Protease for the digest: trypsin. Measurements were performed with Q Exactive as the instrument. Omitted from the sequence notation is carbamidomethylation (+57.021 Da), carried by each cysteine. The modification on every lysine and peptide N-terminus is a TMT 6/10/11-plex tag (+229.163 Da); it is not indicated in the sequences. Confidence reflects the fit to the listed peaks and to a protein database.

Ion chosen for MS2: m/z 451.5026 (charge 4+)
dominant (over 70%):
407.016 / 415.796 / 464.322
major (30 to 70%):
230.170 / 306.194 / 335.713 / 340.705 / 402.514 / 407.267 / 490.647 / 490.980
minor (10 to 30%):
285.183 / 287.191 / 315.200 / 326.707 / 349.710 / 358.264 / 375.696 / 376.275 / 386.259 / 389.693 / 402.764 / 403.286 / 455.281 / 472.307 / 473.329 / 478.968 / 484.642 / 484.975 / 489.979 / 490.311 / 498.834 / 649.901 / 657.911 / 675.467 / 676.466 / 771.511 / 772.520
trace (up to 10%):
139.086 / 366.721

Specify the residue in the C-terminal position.
Lysine (K).

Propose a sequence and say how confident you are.
1. GVS(ph)RS(ph)PPKK: very strong

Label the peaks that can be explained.
  230.170 tag ion
  287.191 b1
  306.194 b4-H3PO4++
  358.264 a2
  376.275 y1
  386.259 b2
  389.693 b5-H3PO4++
  415.796 y3++
  455.281 b3-H3PO4
  464.322 y4++
  498.834 y5-H3PO4++

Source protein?
Smad nuclear-interacting protein 1 (SNIP1, Q8TAD8), residues 72 to 80.

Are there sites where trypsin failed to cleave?
2 in total, after R4 and K8.

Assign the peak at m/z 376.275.
The peak at m/z 376.275 is assigned to y1, which represents the last residue (K), charge 1+.

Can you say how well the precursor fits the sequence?
theoretical_mz=451.5029; error=-0.7 ppm.